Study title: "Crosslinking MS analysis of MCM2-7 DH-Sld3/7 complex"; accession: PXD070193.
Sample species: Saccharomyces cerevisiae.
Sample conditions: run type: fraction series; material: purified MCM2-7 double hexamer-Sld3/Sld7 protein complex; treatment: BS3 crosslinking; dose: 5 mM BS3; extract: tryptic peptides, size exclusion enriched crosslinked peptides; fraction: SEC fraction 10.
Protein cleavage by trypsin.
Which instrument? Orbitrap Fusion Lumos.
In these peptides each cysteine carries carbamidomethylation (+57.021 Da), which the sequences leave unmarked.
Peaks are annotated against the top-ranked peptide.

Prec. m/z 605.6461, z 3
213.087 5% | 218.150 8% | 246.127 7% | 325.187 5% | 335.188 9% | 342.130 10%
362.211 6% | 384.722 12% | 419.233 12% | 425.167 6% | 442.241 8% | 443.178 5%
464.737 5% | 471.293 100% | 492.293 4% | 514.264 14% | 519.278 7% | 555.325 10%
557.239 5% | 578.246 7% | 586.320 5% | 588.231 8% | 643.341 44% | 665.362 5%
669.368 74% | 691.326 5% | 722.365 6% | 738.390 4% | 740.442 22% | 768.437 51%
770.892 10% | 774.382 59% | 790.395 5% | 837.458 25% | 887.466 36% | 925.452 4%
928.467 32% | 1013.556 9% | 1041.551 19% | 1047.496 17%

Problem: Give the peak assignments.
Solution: 218.150 y2 +AK | 471.293 y5 +PGV | 586.320 y6 +D | 643.341 y7 +G | 774.382 y8 +M | 887.466 y9 +L | 1047.496 y10 +C | 442.241 b4 | 555.325 b5 +I | 669.368 b6 +N | 335.188 b6++ | 768.437 b7 +V | 384.722 b7++ | 928.467 b8 +C | 464.737 b8++ | 1041.551 b9 +L | 790.395 b15-H2O++ | 740.442 a7 | 1013.556 a9 | 213.087 int. DP | 325.187 int. PGVA

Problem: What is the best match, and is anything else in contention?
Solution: IRGDINVCLMGDPGVAK
ID confidence: high, 99%
Other contenders: none close

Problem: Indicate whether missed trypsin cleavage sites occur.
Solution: 1 altogether: after R2.

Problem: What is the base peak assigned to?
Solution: The signal at m/z 471.293 is annotated y5: the last 5 residues (PGVAK), charge 1+.